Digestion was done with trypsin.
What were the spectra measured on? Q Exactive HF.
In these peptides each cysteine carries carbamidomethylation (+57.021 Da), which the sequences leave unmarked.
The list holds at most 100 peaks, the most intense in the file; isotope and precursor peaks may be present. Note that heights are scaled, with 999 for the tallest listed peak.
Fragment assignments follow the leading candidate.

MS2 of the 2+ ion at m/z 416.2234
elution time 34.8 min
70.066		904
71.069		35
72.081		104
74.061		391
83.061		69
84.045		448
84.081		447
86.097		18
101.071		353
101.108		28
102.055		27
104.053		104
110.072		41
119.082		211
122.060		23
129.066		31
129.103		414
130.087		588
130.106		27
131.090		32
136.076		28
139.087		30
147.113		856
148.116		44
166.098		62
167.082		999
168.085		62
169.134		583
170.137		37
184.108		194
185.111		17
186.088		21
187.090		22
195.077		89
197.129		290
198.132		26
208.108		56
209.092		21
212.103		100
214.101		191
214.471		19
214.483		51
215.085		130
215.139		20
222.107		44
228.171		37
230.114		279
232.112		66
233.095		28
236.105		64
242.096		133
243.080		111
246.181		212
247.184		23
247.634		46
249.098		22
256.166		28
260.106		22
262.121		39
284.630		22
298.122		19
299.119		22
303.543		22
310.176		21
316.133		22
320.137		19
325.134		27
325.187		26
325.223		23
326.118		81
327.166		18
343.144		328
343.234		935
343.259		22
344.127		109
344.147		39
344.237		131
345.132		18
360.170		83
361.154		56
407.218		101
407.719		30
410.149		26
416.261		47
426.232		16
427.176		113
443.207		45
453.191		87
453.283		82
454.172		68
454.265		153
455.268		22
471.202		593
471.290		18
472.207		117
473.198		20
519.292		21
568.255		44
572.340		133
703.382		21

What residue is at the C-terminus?
Lysine (K).

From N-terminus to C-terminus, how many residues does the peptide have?
7 residues long.

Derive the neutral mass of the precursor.
Multiplying (m/z − 1.00728) by 2 gives a neutral mass of 830.432 Da.

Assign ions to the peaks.
Imm-P 70.07
Imm-P M+1 71.07
Imm-V 72.08
Imm-T 74.06
Imm-Q-NH3 84.05
Imm-K-NH3 84.08
a1 101.07
Imm-K 101.11
Imm-M 104.05
y1-H2O 129.10
y1-NH3 130.09
y1-H2O M+1 130.11
y1-NH3 M+1 131.09
y1 147.11
y1 M+1 148.12
PV-CO internal 169.13
PV-CO internal M+1 170.14
PV internal 197.13
PV internal M+1 198.13
TQ-H2O internal 212.10
MT-H2O internal 215.09
y2-H2O 228.17
TQ internal 230.11
a2 232.11
MT internal 233.10
b2-H2O 242.10
b2-NH3 243.08
y2 246.18
y2 M+1 247.18
b2 260.11
QPV internal 325.19
y3-H2O 325.22
TQP internal 327.17
b3-H2O 343.14
y3 343.23
b3-NH3 344.13
b3-NH3 M+1 345.13
b3 361.15
p-H2O^2+ 407.22
p-H2O^2+ M+1 407.72
TQPV internal 426.23
y4-H2O 453.28
y4-NH3 454.27
y4-NH3 M+1 455.27
b4-H2O 471.20
y4 471.29
b4-H2O M+1 472.21
b5-H2O 568.26
y5 572.34
y6 703.38

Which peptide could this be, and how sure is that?
QMTQPVK
Assignment confidence: high, 99%

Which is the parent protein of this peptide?
Dihydrolipoyl dehydrogenase (pdhD, P0A0E8), residues 218 to 224 (shared; other genes: 4).

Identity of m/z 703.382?
The m/z 703.382 peak is y6, meaning the last 6 residues (MTQPVK), charge 1+.

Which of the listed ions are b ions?
b2 and b3.

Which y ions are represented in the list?
y1, y2, y3, y4, y5 and y6.